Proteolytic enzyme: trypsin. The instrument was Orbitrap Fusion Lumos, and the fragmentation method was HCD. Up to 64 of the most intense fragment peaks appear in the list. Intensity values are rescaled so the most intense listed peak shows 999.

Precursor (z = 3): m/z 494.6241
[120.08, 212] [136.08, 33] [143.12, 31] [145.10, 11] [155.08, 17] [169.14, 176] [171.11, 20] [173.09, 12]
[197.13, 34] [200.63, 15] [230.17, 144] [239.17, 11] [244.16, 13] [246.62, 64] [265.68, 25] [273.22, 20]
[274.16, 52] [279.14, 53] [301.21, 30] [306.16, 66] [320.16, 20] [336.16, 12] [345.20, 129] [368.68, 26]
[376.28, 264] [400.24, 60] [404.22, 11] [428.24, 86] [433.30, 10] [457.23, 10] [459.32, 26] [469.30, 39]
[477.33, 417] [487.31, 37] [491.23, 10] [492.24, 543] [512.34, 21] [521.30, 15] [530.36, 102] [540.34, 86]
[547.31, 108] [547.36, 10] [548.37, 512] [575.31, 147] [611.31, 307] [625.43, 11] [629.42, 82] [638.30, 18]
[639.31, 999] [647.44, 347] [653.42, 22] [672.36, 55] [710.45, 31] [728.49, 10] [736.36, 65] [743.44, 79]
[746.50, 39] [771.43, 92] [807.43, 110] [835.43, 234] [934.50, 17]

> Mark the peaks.
639.31 = b3, 492.24 = b2, 548.37 = y3, 477.33 = y2, 647.44 = y4, 611.31 = a3, 376.28 = y1, 835.43 = b5, 120.08 = imm. F, 169.14 = internal-PV-CO, 575.31 = b3-CH4SO, 230.17 = intact tag, 345.20 = b1, 807.43 = a5, 530.36 = y3-H2O, 771.43 = b5-CH4SO, 428.24 = b2-CH4SO, 629.42 = y4-H2O, 736.36 = b4, 672.36 = b4-CH4SO, 746.50 = y5, 197.13 = internal-PV, 143.12 = internal-VA-CO, 459.32 = y2-H2O, 265.68 = y3-H2O++, 171.11 = internal-VA, 934.50 = b6, 155.08 = internal-AT-H2O, 173.09 = internal-AT, 239.17 = y2++, 145.10 = internal-AT-CO, 491.23 = internal-M(+15.99)FPV, 728.49 = y5-H2O

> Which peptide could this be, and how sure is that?
1) (+229.16)-DM(+15.99)FPVVATK(+229.16) 99%

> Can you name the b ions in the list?
b1, b2, b3, b4, b5 and b6.

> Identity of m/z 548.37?
It is y3 at m/z 548.37: the last 3 residues (ATK), charge 1+.

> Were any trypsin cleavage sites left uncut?
Missed sites: 0.